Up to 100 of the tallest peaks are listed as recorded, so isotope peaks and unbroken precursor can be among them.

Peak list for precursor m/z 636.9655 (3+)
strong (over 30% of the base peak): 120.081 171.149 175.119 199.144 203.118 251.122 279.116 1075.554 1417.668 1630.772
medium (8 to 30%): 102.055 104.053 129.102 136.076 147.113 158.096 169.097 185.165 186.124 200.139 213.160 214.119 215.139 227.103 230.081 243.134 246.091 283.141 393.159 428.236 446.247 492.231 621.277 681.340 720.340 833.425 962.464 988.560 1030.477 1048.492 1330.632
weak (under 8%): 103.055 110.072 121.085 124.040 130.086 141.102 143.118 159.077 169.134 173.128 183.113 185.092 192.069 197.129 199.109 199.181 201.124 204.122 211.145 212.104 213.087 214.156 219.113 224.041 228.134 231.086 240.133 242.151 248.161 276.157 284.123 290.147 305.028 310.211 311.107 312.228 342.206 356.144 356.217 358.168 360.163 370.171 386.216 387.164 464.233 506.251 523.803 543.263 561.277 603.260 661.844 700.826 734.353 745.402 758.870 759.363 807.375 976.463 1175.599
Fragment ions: 175.119 [y1]; 290.147 [y2]; 446.247 [y3]; 561.277 [y4]; 1048.492 [y8]; 1330.632 [y11]; 1417.668 [y12]; 758.870 [y13 2+]; 506.251 [y13 3+]; 1630.772 [y14]; 279.116 [b2]; 393.159 [b3]; 492.231 [b4]; 428.236 [y3-H2O]; 543.263 [y4-H2O]; 1030.477 [y8-H2O]; 700.826 [y12-NH3 2+]; 807.375 [y14-NH3 2+]; 251.122 [a2]; 464.233 [a4]; 283.141 [int. PAN]; 370.171 [int. SPAN]; 387.164 [int. N(deam)RD]; 603.260 [int. PGWFN(deam)]; 759.363 [int. PGWFN(deam)R]; 104.053 [immonium M]; 120.081 [immonium F]; 121.085 [immonium F isotope]
Peptide: FMNVSPANPGWFN(deam)RDR [0.75]; alternatively FMNVSPAN(deam)PGWFNRDR [0.20]
Protein's organism: Bacillus subtilis | Precursor neutral mass: 1907.875 Da

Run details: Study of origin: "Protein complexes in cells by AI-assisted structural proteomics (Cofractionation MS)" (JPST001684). The origin of the sample is Bacillus subtilis subsp. subtilis str. 168. The sample: strain: 168. Digested with trypsin. Instrument for these spectra: Q Exactive.